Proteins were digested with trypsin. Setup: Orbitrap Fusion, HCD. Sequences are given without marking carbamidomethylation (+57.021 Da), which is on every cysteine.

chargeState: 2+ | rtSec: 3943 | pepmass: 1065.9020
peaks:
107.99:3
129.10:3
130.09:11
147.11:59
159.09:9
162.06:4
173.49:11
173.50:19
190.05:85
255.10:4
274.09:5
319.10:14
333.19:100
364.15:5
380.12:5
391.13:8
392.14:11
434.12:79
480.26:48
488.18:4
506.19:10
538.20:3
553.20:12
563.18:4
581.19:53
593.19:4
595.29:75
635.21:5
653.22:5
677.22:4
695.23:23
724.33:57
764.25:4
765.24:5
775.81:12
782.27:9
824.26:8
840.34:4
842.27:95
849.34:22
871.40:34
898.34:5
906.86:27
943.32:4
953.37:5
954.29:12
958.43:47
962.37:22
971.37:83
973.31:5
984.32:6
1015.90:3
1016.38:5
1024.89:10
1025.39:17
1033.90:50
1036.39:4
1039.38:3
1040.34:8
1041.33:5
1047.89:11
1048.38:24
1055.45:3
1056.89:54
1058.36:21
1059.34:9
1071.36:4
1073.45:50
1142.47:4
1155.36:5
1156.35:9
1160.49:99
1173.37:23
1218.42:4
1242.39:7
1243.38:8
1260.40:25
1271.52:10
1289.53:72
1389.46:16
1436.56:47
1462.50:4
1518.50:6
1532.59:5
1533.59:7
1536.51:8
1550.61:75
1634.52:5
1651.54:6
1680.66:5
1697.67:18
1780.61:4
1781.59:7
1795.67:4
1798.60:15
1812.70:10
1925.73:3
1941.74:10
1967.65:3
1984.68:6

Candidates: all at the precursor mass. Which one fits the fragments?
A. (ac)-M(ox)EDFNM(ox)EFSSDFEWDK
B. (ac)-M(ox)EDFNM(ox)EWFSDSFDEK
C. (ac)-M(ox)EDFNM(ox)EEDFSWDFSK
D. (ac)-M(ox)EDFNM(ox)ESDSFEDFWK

Selected: D, (ac)-M(ox)EDFNM(ox)ESDSFEDFWK.

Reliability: 99%
Annotated peaks: y1-H2O at 129.10; y1-NH3 at 130.09; y1 at 147.11; imm. W at 159.09; a1 at 162.06; b1 at 190.05; b2-CH4SO at 255.10; b2 at 319.10; y2 at 333.19; int(SFE) at 364.15; int(NM(ox)E) at 391.13; int(EDF) at 392.14; b3 at 434.12; y3 at 480.26; int(EDFN) at 506.19; int(FNM(ox)E) at 538.20; a4 at 553.20; b4-H2O at 563.18; b4 at 581.19; y4 at 595.29; b5-H2O at 677.22; b5 at 695.23; y5 at 724.33; y12^2+ at 775.81; b6-H2O at 824.26; y13-H2O^2+ at 840.34; b6 at 842.27; y13^2+ at 849.34; y6 at 871.40; y14-NH3^2+ at 898.34; y14^2+ at 906.86; b7-NH3 at 954.29; y7 at 958.43; y15-H2O^2+ at 962.37; y15^2+ at 971.37; precursor-CH4SO^2+ at 1033.90; b8-H2O at 1040.34; y8-H2O at 1055.45; precursor-H2O^2+ at 1056.89; y8 at 1073.45; y9-H2O at 1142.47; b9-H2O at 1155.36; b9-NH3 at 1156.35; y9 at 1160.49; b9 at 1173.37; b10-H2O at 1242.39; b10-NH3 at 1243.38; b10 at 1260.40; y10-H2O at 1271.52; y10 at 1289.53; b11-H2O at 1389.46; y11 at 1436.56; b12-H2O at 1518.50; y12-H2O at 1532.59; y12-NH3 at 1533.59; b12 at 1536.51; y12 at 1550.61; b13-NH3 at 1634.52; b13 at 1651.54; y13-NH3 at 1680.66; y13 at 1697.67; b14-NH3 at 1781.59; y14-NH3 at 1795.67; b14 at 1798.60; y14 at 1812.70; y15 at 1941.74; b15-NH3 at 1967.65; b15 at 1984.68